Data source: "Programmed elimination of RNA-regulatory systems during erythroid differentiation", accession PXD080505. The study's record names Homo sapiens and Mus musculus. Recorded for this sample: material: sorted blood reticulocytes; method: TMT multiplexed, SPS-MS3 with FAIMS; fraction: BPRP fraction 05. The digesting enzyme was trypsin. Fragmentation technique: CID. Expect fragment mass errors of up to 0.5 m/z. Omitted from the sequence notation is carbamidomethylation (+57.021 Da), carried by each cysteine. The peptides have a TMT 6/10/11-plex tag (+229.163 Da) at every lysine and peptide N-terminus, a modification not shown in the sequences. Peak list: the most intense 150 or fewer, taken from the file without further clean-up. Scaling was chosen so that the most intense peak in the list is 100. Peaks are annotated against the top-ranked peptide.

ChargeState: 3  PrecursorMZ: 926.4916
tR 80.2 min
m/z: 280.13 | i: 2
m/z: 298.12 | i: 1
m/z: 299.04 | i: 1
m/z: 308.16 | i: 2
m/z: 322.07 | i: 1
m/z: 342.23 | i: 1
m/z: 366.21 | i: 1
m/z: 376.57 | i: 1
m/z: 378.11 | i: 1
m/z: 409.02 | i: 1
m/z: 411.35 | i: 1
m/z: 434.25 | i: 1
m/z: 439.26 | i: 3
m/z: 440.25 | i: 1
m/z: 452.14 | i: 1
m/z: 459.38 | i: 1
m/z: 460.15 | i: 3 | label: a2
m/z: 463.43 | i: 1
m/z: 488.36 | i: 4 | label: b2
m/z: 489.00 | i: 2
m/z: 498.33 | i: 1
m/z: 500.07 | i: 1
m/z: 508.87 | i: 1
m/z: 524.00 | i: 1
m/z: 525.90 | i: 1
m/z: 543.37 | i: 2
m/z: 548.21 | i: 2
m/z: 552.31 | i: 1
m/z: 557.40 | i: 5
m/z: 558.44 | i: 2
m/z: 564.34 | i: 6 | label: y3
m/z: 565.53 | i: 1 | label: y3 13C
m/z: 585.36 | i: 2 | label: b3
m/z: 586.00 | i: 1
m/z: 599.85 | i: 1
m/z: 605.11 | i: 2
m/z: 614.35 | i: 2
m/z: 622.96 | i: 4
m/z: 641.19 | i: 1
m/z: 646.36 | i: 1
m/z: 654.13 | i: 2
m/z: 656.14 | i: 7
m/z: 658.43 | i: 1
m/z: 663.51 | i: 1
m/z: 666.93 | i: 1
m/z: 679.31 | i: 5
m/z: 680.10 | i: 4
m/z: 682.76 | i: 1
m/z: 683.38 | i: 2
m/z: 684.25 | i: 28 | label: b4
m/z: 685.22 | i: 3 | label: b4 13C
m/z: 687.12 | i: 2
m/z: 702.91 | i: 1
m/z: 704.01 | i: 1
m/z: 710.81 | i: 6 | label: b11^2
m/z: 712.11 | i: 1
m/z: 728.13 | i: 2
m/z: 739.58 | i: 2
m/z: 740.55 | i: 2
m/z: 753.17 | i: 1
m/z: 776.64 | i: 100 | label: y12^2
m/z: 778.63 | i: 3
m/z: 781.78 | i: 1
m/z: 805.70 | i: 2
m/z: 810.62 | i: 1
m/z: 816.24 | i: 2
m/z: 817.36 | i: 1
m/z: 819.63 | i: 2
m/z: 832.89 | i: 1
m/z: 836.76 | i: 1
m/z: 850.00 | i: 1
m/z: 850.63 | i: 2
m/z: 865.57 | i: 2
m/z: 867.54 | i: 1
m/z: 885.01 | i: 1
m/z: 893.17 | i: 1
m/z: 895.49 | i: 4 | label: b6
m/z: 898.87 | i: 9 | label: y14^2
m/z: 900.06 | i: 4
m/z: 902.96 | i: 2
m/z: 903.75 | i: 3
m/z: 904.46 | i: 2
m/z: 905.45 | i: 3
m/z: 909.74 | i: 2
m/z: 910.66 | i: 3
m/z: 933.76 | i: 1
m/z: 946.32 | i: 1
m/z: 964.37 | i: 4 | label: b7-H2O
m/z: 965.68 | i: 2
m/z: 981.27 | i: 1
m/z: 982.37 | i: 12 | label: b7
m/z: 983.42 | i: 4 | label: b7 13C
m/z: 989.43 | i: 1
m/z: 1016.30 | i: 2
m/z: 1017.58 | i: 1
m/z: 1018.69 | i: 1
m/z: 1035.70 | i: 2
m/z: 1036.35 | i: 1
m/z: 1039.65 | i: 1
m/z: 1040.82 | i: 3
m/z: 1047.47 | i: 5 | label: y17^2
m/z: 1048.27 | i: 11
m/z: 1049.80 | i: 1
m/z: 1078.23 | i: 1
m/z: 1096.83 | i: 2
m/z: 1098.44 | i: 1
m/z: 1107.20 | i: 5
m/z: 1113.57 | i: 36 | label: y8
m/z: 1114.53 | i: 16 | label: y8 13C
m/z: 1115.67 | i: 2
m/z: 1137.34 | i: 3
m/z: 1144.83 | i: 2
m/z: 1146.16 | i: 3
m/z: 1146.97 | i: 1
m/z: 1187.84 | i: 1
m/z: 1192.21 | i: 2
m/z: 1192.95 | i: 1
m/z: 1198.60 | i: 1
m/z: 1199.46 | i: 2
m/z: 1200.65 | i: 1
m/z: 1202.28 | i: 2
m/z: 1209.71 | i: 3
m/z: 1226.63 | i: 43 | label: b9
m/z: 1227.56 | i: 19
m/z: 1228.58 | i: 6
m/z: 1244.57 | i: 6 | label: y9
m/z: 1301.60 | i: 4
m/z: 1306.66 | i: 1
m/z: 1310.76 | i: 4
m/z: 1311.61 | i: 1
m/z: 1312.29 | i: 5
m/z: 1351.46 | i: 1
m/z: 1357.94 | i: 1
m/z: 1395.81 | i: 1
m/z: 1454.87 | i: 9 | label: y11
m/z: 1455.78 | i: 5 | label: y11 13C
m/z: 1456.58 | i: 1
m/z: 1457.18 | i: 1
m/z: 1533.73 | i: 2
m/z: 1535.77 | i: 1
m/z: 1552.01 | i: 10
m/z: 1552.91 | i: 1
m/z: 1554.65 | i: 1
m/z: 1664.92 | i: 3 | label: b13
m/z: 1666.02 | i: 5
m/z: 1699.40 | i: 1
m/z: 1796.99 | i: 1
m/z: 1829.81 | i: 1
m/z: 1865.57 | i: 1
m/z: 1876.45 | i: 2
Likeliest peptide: EEPVPNSPFPPLMPLSHDTSK, probability 0.99
Elemental formula: C120[13C]8H199N27[15N]2O37S
Monoisotopic mass: 2776.4511 Da
Error: +0.7 ppm
Cleavages seen: 11 of 20
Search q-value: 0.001
Organism: Mus musculus
Residues the ladder does not order: E1-E2, P5-N6, P8-F9, P14-D18, T19-K21